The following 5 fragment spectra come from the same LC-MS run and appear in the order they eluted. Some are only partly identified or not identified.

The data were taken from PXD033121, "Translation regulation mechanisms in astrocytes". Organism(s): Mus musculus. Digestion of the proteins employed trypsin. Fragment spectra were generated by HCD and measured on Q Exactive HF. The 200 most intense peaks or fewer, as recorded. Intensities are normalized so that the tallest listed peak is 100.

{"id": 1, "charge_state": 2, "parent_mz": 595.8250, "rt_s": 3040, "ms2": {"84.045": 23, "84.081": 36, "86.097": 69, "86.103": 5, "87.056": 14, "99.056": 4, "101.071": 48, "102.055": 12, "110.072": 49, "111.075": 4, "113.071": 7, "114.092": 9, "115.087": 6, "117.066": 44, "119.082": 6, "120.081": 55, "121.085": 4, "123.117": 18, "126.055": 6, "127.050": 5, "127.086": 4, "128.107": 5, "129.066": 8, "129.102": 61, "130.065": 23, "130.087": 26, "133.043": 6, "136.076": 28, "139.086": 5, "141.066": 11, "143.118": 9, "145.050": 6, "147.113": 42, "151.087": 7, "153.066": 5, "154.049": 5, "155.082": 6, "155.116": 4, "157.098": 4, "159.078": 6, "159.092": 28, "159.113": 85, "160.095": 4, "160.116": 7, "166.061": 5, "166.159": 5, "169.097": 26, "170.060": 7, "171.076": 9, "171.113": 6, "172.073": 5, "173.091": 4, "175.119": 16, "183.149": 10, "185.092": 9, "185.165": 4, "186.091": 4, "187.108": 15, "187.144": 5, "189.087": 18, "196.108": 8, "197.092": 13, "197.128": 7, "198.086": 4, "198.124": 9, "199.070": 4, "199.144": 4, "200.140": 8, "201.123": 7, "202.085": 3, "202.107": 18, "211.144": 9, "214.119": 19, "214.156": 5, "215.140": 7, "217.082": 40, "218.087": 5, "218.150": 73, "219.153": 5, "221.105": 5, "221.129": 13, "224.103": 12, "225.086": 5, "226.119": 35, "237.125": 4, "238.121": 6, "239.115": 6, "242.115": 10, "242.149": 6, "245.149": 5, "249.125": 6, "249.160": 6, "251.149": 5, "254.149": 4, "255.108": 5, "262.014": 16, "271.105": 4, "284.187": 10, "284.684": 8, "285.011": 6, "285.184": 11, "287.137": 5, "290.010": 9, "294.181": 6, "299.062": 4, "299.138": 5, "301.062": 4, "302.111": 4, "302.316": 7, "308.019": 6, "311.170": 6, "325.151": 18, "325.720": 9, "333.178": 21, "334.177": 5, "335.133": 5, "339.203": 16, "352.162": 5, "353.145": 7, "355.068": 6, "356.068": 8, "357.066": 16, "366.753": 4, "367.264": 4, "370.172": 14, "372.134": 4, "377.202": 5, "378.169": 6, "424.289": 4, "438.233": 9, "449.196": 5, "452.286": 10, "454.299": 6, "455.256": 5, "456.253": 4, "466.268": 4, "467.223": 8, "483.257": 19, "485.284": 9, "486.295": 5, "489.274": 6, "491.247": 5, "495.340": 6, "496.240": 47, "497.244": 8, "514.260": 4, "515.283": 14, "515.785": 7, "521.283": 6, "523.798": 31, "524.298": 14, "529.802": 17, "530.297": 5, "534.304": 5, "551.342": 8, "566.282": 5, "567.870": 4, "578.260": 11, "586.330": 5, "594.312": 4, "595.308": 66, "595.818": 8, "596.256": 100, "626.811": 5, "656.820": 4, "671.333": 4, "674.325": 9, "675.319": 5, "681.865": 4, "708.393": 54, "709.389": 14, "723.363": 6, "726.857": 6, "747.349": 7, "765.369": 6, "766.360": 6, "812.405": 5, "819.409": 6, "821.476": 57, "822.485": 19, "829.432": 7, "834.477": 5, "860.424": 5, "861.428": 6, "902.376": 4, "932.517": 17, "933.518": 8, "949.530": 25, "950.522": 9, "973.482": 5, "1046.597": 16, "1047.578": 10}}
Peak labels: 84.045 immonium Q-NH3 | 84.081 immonium K-NH3 | 86.097 immonium L/I | 101.071 immonium Q | 117.066 a1 | 129.102 y1-H2O | 130.087 y1-NH3 | 136.076 immonium Y | 147.113 y1 | 200.140 y2-H2O | 201.123 y2-NH3 | 214.119 a2 | 218.150 y2 | 219.153 y2 iso1 | 224.103 b2-H2O | 242.115 b2 | 333.178 y3 | 339.203 internal PQL | 352.162 b3-H2O | 353.145 b3-NH3 | 370.172 b3 | 378.169 internal VYD | 452.286 internal PQLL | 454.299 internal QLLV | 466.268 y8-H2O++ | 483.257 b4 | 491.247 internal LVYD | 496.240 y4 | 497.244 y4 iso1 | 515.283 y9-NH3++ | 515.785 y9-NH3++ iso1 | 523.798 y9++ | 524.298 y9++ iso1 | 708.393 y6 | 821.476 y7 | 822.485 y7 iso1 | 932.517 y8-NH3 | 933.518 y8-NH3 iso1 | 949.530 y8 | 1046.597 y9
Best match: (cam)-SPQLLVYDAK, 90%
Mods: carbamidomethylation on the N-terminus
Precursor mass error: +1.0 ppm
Cleavages seen: 8 of 9
Order not fixed by the main ion series: L5-V6

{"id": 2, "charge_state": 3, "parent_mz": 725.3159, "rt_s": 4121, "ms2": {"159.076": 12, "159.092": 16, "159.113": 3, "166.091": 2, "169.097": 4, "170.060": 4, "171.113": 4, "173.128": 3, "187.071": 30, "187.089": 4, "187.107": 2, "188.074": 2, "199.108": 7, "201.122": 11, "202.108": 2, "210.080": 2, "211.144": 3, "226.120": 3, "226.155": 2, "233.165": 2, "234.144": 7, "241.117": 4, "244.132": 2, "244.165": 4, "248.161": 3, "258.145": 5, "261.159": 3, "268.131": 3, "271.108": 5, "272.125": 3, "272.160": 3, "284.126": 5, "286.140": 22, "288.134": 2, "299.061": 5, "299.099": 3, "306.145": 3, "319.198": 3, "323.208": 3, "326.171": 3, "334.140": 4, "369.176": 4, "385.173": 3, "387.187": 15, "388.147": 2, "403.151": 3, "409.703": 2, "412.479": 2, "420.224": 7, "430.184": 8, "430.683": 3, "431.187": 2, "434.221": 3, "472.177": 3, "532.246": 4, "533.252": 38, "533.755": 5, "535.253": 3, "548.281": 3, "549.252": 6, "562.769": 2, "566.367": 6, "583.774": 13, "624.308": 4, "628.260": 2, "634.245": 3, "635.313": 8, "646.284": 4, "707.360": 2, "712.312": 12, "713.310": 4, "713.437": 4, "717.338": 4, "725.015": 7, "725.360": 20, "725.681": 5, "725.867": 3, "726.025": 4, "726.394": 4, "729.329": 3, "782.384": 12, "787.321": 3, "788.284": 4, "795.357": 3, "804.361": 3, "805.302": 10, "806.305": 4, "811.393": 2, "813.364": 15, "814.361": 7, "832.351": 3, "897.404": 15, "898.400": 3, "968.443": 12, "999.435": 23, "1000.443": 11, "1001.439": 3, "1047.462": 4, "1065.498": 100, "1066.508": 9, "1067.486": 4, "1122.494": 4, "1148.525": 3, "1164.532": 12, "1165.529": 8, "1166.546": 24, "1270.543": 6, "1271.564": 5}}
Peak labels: 159.092 immonium W | 248.161 y2 | 306.145 a2 | 319.198 y3 | 334.140 b2 | 388.147 b3-NH3 | 434.221 y4 | 549.252 y5 | 634.245 b5 | 712.312 y6 | 713.310 y6 iso1 | 788.284 b7-NH3 | 795.357 y7-H2O | 805.302 b7 | 806.305 b7 iso1 | 813.364 y7 | 814.361 y7 iso1 | 999.435 y8 | 1000.443 y8 iso1 | 1001.439 y8 iso2 | 1270.543 y11
Best match: (ac)-QYANDNGVDGVWTYDDATK, 90%
Mods: acetylation on the N-terminus
Precursor mass error: +1.0 ppm
Cleavages seen: 11 of 18
Order not fixed by the main ion series: Q1-Y2, A3-D5, N6-G7, D9-V11, T18-K19

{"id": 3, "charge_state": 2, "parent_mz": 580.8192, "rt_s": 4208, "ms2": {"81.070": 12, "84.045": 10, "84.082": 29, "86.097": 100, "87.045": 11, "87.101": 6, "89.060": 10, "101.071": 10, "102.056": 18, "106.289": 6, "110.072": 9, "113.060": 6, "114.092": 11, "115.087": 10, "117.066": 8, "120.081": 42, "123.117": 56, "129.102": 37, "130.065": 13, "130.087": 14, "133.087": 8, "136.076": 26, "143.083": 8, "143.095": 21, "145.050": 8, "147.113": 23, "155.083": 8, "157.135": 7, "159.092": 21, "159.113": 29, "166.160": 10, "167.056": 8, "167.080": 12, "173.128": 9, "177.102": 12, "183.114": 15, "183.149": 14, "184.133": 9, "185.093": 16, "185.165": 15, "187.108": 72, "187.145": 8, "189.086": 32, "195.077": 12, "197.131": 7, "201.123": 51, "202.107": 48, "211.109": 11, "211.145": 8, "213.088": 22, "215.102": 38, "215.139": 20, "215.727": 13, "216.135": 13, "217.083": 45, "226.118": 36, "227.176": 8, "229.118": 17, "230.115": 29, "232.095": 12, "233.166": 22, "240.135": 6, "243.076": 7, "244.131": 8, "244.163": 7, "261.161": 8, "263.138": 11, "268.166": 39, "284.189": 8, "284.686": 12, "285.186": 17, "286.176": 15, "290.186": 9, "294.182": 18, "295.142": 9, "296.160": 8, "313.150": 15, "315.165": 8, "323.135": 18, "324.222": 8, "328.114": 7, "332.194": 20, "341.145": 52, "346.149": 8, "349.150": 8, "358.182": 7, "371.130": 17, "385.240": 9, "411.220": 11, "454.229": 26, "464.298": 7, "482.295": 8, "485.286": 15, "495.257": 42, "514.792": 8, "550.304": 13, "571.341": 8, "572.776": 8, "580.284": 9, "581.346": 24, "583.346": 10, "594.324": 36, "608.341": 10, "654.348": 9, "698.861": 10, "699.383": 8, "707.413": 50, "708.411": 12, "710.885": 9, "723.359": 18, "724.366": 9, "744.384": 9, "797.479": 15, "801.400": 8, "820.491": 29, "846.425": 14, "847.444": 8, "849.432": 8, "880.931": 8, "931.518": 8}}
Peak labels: 84.045 immonium Q-NH3 | 84.082 immonium K-NH3 | 86.097 immonium L/I | 87.101 immonium L/I iso1 | 101.071 immonium Q | 129.102 y1-H2O | 130.087 y1-NH3 | 136.076 immonium Y | 147.113 y1 | 185.093 a2 | 195.077 b2-H2O | 201.123 y2-NH3 | 213.088 b2 | 313.150 a3 | 315.165 y3-NH3 | 323.135 b3-H2O | 332.194 y3 | 341.145 b3 | 349.150 internal YNA | 454.229 b4 | 495.257 y4 | 514.792 y9-NH3++ | 594.324 y5 | 707.413 y6 | 708.411 y6 iso1 | 820.491 y7 | 931.518 y8-NH3
Best match: (fo)-SPQLLVYNAK, 70%; or S(fo)PQLLVYNAK, 20%

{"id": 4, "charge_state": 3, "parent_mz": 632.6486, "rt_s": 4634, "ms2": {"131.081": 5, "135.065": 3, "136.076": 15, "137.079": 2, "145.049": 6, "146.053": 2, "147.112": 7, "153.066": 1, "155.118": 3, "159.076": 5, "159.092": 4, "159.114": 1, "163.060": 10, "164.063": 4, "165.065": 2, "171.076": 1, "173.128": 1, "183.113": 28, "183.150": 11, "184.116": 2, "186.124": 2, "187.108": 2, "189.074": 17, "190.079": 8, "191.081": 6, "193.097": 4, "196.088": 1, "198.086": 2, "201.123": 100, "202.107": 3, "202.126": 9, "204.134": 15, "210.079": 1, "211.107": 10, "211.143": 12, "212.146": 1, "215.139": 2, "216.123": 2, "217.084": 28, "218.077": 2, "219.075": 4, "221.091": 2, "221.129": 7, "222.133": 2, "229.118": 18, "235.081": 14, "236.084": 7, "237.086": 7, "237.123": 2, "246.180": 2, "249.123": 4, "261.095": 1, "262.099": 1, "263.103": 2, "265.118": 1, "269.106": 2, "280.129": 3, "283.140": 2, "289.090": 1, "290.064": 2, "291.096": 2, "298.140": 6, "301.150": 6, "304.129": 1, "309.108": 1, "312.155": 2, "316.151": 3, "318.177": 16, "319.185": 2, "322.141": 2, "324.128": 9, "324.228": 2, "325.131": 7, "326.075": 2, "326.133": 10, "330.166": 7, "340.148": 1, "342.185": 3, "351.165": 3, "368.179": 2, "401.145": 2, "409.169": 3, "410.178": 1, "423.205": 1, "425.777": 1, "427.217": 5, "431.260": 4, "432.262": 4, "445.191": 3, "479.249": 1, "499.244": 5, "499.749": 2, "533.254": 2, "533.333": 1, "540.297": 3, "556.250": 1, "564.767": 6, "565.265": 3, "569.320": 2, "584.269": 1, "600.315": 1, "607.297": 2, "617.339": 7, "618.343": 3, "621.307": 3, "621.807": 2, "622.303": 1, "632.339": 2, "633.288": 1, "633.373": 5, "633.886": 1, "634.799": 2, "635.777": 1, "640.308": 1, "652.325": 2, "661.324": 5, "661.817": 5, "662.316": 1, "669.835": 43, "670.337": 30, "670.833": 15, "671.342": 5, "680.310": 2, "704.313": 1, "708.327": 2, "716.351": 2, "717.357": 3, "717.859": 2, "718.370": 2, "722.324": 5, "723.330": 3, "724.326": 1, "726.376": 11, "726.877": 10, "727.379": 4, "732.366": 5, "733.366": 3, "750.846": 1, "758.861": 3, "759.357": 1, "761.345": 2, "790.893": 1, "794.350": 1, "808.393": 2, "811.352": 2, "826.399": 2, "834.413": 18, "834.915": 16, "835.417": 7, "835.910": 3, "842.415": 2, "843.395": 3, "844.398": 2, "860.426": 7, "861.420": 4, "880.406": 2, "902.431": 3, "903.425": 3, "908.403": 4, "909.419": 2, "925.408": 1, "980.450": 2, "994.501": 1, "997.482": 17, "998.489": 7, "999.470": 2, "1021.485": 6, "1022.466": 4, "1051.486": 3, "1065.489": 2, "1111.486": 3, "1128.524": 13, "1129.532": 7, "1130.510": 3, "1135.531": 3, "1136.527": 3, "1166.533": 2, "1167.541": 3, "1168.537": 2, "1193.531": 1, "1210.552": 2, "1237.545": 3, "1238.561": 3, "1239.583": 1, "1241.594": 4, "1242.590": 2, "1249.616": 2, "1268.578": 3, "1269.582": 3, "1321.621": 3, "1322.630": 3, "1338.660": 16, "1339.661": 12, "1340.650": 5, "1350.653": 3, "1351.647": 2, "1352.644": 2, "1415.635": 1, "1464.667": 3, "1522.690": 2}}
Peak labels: 147.112 y1 | 159.092 immonium W | 183.150 internal LP-CO | 186.124 y2-H2O | 187.108 y2-NH3 | 201.123 a2 | 202.126 a2 iso1 | 204.134 y2 | 211.107 b2-H2O | 211.143 internal LP | 212.146 internal LP iso1 | 217.084 internal SE | 229.118 b2 | 269.106 internal MH | 298.140 b3-H2O | 301.150 y3-NH3 | 312.155 internal SEL-H2O | 316.151 b3 | 318.177 y3 | 324.228 internal LPI | 330.166 internal SEL | 342.185 internal PIM | 427.217 internal SELP | 431.260 y4 | 445.191 b4 | 499.244 y8++ | 499.749 y8++ iso1 | 556.250 y9-NH3++ | 564.767 y9++ | 565.265 y9++ iso1 | 600.315 y5-NH3 | 607.297 internal PIMHQ | 617.339 y5 | 618.343 y5 iso1 | 621.307 y10++ | 621.807 y10++ iso1 | 622.303 y10++ iso2 | 640.308 b11++ | 661.324 y11-NH3++ | 669.835 y11++ | 670.337 y11++ iso1 | 670.833 y11++ iso2 | 722.324 internal PIMHQD | 723.330 internal PIMHQD iso1 | 726.376 y12++ | 726.877 y12++ iso1 | 727.379 y12++ iso2 | 732.366 y6 | 733.366 y6 iso1 | 790.893 y13++ | 834.413 y14++ | 834.915 y14++ iso1 | 835.417 y14++ iso2 | 842.415 y7-H2O | 843.395 y7-NH3 | 844.398 y7-NH3 iso1 | 860.426 y7 | 980.450 y8-NH3 | 997.482 y8 | 998.489 y8 iso1 | 1111.486 y9-NH3 | 1128.524 y9 | 1129.532 y9 iso1 | 1321.621 y11-NH3 | 1322.630 y11-NH3 iso1 | 1338.660 y11 | 1339.661 y11 iso1
Best match: (ac)-SVSELPIMHQDWLNGK, 85%
Mods: acetylation on the N-terminus
Precursor mass error: -0.4 ppm
Cleavages seen: 14 of 15
Order not fixed by the main ion series: S1-V2

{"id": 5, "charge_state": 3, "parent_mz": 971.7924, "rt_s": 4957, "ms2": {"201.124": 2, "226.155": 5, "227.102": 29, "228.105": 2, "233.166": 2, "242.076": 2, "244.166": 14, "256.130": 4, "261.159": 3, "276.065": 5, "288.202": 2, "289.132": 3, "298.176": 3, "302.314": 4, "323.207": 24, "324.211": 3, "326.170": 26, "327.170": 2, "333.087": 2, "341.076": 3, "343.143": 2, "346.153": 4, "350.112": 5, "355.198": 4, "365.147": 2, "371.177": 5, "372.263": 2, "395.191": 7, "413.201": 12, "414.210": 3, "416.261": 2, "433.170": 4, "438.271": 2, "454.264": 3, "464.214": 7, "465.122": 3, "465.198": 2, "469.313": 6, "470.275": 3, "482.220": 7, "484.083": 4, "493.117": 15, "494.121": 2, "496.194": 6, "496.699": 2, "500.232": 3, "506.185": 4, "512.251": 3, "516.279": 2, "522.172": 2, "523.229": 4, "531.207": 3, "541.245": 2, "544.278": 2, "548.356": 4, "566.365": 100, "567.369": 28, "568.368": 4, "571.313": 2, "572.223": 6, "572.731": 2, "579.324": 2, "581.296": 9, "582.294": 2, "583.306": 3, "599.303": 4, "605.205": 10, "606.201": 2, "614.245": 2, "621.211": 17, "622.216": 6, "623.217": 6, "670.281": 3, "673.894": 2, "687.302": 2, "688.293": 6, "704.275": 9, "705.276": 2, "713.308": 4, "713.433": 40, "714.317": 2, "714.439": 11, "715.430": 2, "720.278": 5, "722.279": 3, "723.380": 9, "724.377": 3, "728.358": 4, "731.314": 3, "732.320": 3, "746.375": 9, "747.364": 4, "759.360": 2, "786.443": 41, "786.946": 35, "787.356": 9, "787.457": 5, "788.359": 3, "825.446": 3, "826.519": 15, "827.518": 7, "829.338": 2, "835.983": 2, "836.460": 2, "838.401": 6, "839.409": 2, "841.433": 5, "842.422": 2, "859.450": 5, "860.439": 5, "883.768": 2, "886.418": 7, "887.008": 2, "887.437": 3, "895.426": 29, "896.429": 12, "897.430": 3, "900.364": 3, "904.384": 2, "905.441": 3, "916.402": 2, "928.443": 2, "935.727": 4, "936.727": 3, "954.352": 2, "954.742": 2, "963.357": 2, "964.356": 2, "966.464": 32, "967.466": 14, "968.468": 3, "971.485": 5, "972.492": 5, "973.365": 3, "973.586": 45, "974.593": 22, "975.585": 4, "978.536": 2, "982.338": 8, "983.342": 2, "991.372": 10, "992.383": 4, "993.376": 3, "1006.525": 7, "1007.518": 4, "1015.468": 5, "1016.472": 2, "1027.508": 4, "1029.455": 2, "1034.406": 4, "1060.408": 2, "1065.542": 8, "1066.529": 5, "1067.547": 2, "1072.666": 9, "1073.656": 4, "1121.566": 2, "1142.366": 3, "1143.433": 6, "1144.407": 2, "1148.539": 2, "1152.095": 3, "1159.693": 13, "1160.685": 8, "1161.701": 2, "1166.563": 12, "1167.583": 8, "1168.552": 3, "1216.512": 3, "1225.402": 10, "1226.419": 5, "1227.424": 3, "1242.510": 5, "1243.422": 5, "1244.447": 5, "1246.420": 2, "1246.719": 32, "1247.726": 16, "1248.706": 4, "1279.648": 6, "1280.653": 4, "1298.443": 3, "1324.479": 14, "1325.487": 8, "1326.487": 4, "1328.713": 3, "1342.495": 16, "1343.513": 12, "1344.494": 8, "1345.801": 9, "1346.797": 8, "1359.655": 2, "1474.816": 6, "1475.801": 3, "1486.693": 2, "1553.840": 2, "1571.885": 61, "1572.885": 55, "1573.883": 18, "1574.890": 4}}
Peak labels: 201.124 internal TV | 226.155 y2-H2O | 227.102 internal PE | 228.105 internal PE iso1 | 233.166 internal FI-CO | 244.166 y2 | 261.159 internal FI | 276.065 b2 | 289.132 internal C(cam)K | 298.176 internal TVP | 323.207 internal PPK | 324.211 internal PPK iso1 | 326.170 internal VPE | 327.170 internal VPE iso1 | 333.087 b3 | 346.153 internal GC(cam)K | 371.177 internal PC(cam)I | 372.263 y3 | 413.201 internal PEVS | 465.122 a4 | 465.198 internal IC(triox)TV | 469.313 y4 | 470.275 internal FPPK | 493.117 b4 | 494.121 b4 iso1 | 496.194 b8++ | 496.699 b8++ iso1 | 500.232 internal PEVSS | 506.185 internal C(cam)GC(cam)K | 522.172 internal PC(cam)IC(triox) | 566.365 y5 | 567.369 y5 iso1 | 568.368 y5 iso2 | 599.303 internal PEVSSV | 621.211 b5 | 622.216 b5 iso1 | 623.217 internal PC(cam)IC(triox)T | 713.433 y6 | 714.439 y6 iso1 | 720.278 b12++ | 786.443 y14++ | 786.946 y14++ iso1 | 826.519 y7 | 827.518 y7 iso1 | 835.983 y15++ | 973.586 y8 | 974.593 y8 iso1 | 991.372 b8 | 992.383 b8 iso1 | 1072.666 y9 | 1142.366 b9 | 1159.693 y10 | 1225.402 b10-H2O | 1243.422 b10 | 1246.719 y11 | 1247.726 y11 iso1 | 1324.479 b11-H2O | 1325.487 b11-H2O iso1 | 1326.487 b11-H2O iso2 | 1342.495 b11 | 1345.801 y12 | 1346.797 y12 iso1 | 1474.816 y13 | 1571.885 y14 | 1572.885 y14 iso1 | 1573.883 y14 iso2 | 1574.890 y14 iso3
Best match: DC(cam)GC(cam)KPC(cam)IC(triox)TVPEVSSVFIFPPKPK, 90%
Mods: carbamidomethylation on C2, carbamidomethylation on C4, carbamidomethylation on C7 and trioxidation on C9
Precursor mass error: -0.9 ppm
Cleavages seen: 20 of 24
Order not fixed by the main ion series: D1-C2, P6-I8, P24-K25